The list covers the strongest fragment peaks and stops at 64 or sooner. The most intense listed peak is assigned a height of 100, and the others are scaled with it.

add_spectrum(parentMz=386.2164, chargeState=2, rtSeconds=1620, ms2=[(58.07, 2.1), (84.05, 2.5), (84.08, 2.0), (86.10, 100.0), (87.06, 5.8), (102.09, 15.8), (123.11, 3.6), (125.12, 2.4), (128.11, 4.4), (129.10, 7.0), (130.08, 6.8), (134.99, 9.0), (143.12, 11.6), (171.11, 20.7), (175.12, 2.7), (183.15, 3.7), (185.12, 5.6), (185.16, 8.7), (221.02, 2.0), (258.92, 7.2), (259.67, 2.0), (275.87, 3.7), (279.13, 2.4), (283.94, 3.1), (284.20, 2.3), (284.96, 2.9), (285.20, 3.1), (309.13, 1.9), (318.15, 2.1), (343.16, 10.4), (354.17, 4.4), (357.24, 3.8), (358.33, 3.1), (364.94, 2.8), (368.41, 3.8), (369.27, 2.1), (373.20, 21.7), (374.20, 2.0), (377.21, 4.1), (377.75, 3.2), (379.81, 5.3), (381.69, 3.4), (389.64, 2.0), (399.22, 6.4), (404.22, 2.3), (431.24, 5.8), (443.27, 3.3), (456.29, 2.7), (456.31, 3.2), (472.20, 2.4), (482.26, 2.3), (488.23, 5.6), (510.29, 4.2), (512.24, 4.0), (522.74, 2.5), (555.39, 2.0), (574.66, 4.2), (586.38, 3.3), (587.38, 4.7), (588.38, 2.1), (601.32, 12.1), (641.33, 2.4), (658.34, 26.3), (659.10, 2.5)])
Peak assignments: y3 +PEK (373.20), y4 +D (488.23), y5 +L (601.32), y6 +G (658.34), b2 +LG (171.11), b3 +L (284.20), b4 +D (399.22), y1-H2O (129.10), y1-NH3 (130.08), a2 (143.12), p-H2O^2 (377.21), immonium E-H2O (84.05), immonium K-NH3 (84.08), immonium L/I (86.10)
Match: LGLDPEK (0.95)
Modified residues: none
Formula: C34H58N8O12
Monoisotopic mass: 770.4174 Da
Order not fixed by the main ion series: P5-K7

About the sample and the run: The sample derives from Morus alba. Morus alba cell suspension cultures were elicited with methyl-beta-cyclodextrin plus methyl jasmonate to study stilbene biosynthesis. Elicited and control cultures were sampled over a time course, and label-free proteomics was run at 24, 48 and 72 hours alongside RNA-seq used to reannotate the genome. Sample details: material: suspension culture cells; extract: total protein, phenol extraction, tryptic digest; time: 72 h. For digestion, trypsin was used. These are CID spectra acquired on 6550 iFunnel Q-TOF LC/MS.